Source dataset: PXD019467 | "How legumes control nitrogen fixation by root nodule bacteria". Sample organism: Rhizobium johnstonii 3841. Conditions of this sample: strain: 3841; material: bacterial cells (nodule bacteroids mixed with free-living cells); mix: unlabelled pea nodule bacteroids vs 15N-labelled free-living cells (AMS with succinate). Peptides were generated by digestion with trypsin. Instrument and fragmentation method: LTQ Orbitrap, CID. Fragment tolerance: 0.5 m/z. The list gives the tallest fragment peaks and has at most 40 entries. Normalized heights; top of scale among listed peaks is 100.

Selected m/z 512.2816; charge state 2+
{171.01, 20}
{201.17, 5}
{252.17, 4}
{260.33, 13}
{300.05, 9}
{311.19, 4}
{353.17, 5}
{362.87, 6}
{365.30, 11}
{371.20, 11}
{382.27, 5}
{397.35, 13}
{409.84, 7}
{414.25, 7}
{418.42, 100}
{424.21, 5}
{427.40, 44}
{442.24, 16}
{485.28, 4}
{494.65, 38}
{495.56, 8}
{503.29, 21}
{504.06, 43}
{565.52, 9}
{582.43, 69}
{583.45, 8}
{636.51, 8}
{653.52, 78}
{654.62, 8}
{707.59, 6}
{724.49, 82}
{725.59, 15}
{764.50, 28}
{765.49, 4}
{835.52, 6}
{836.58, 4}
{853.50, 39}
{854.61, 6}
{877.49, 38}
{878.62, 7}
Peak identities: y2 +IK = 260.33 | y3 +H = 397.35 | y5 +AN = 582.43 | y6 +A = 653.52 | y7 +A = 724.49 | y7²⁺ = 362.87 | y8 +E = 853.50 | y8²⁺ = 427.40 | b2 +GL = 171.01 | b3 +E = 300.05 | b4 +A = 371.20 | b5 +A = 442.24 | b8 +ANH = 764.50 | b9 +I = 877.49 | y5-NH3 = 565.52 | y6-NH3 = 636.51 | y7-NH3 = 707.59 | y8-H2O = 835.52 | b4-H2O = 353.17 | b5-H2O = 424.21 | a5 = 414.25 | a6 = 485.28 | parent-H2O²⁺ = 503.29 | y5 iso1 = 583.45 | y6 iso1 = 654.62 | y7 iso1 = 725.59 | b8 iso1 = 765.49 | y8 iso1 = 854.61 | b9 iso1 = 878.62
Top hit: GLEAAANHIK [firm]
PTMs: none
Theoretical neutral mass: 1022.5509 Da
Error: -2.2 ppm
Cleavages seen: 7 of 9
From protein: DUF2076 domain-containing protein (RL3516, Q1MDH3)
Residues: 56-65
Taxon: Rhizobium johnstonii
Observed mass: 1022.549 Da
Order not shown by the fragments: G1-L2, A6-N7